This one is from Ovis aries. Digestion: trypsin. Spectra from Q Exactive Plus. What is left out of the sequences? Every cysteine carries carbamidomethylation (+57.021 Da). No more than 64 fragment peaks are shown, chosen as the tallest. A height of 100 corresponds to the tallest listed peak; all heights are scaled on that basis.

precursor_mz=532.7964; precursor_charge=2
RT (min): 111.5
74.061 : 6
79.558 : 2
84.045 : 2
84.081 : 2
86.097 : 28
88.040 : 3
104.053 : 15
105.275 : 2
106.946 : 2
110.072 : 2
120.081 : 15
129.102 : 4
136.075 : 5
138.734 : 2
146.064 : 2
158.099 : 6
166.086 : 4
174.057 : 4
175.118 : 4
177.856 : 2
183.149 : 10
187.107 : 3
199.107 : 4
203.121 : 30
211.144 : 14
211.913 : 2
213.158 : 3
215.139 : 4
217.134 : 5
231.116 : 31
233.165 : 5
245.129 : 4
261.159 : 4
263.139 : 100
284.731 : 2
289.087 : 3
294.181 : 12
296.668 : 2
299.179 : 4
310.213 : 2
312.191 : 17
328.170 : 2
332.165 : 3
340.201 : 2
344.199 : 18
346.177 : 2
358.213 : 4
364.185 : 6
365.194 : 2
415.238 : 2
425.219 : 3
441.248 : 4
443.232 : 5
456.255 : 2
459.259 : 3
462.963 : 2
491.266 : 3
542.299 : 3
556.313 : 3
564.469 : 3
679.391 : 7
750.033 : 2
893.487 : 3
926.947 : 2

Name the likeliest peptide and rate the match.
{"MVLFPLTPF": "99%"}

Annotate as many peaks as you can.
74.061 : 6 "immonium T"
79.558 : 2 "?"
84.045 : 2 "?"
84.081 : 2 "?"
86.097 : 28 "immonium L/I"
88.040 : 3 "?"
104.053 : 15 "immonium M"
105.275 : 2 "?"
106.946 : 2 "?"
110.072 : 2 "?"
120.081 : 15 "immonium F"
129.102 : 4 "?"
136.075 : 5 "?"
138.734 : 2 "?"
146.064 : 2 "?"
158.099 : 6 "?"
166.086 : 4 "y1"
174.057 : 4 "?"
175.118 : 4 "?"
177.856 : 2 "?"
183.149 : 10 "internal-PL-CO"
187.107 : 3 "?"
199.107 : 4 "internal-TP"
203.121 : 30 "a2"
211.144 : 14 "internal-PL"
211.913 : 2 "?"
213.158 : 3 "internal-VL"
215.139 : 4 "internal-LT"
217.134 : 5 "?"
231.116 : 31 "b2"
233.165 : 5 "internal-LF-CO"
245.129 : 4 "y2-H2O"
261.159 : 4 "internal-LF"
263.139 : 100 "y2"
284.731 : 2 "?"
289.087 : 3 "?"
294.181 : 12 "internal-PLT-H2O"
296.668 : 2 "?"
299.179 : 4 "?"
310.213 : 2 "?"
312.191 : 17 "internal-PLT"
328.170 : 2 "?"
332.165 : 3 "?"
340.201 : 2 "?"
344.199 : 18 "b3"
346.177 : 2 "y3-H2O"
358.213 : 4 "internal-LFP"
364.185 : 6 "y3"
365.194 : 2 "?"
415.238 : 2 "?"
425.219 : 3 "?"
441.248 : 4 "?"
443.232 : 5 "?"
456.255 : 2 "?"
459.259 : 3 "y4-H2O"
462.963 : 2 "?"
491.266 : 3 "b4"
542.299 : 3 "?"
556.313 : 3 "y5-H2O"
564.469 : 3 "?"
679.391 : 7 "?"
750.033 : 2 "?"
893.487 : 3 "?"
926.947 : 2 "?"

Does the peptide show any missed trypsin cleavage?
Count: 0.

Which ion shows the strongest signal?
At m/z 263.139: y2, corresponding to the last 2 residues (PF), charge 1+.

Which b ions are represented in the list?
b2, b3 and b4.